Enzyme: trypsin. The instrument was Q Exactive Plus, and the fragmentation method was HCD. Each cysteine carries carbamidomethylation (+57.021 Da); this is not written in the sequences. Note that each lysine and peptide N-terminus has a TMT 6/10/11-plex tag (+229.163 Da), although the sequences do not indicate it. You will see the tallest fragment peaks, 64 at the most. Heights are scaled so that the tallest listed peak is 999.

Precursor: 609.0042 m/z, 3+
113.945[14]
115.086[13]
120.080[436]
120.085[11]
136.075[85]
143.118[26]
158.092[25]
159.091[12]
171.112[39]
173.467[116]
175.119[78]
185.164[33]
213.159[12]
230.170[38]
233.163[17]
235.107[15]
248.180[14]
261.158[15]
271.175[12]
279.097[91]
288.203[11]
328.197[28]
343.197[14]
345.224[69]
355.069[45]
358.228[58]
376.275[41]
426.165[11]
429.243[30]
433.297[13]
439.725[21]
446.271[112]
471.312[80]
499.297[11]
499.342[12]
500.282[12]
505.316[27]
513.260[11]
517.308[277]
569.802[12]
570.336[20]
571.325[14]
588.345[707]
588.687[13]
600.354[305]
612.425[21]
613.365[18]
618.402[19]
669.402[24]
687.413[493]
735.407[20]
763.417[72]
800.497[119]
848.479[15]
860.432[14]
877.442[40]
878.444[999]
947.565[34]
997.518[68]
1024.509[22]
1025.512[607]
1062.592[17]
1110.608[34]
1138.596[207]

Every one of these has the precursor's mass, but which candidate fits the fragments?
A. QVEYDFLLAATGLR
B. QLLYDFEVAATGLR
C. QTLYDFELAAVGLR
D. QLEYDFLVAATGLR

The answer is D. In terms of matched b and y ions, the counts are 7 for A, 10 for B, 5 for C and 17 for D.

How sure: almost certain, 99%
Peak annotations: b_5 = 878.444 | y_6 = 588.345 | b_6 = 1025.512 | y_7 = 687.413 | imm F = 120.080 | b_3 = 600.354 | y_5 = 517.308 | b_7 = 1138.596 | y_8 = 800.497 | y_4 = 446.271 | YD internal = 279.097 | imm Y = 136.075 | b_2 = 471.312 | y_1 = 175.119 | b_4 = 763.417 | y_3 = 345.224 | a_6 = 997.518 | b_1 = 358.228 | VA internal = 171.112 | intact tag = 230.170 | a_7 = 1110.608 | y_9 = 947.565 | LV-CO internal = 185.164 | y_4-NH3 = 429.243 | y_3-NH3 = 328.197 | VA-CO internal = 143.118 | y_1-NH3 = 158.092 | y_7-H2O = 669.402 | y_6-H2O = 570.336 | FL-CO internal = 233.163 | y_10 = 1062.592 | FL internal = 261.158 | VAAT internal = 343.197 | b_5-H2O = 860.432 | y_6-NH3 = 571.325 | y_5-NH3 = 500.282 | LV internal = 213.159 | y_2-NH3 = 271.175 | YDF internal = 426.165 | y_2 = 288.203 | y_5-H2O = 499.297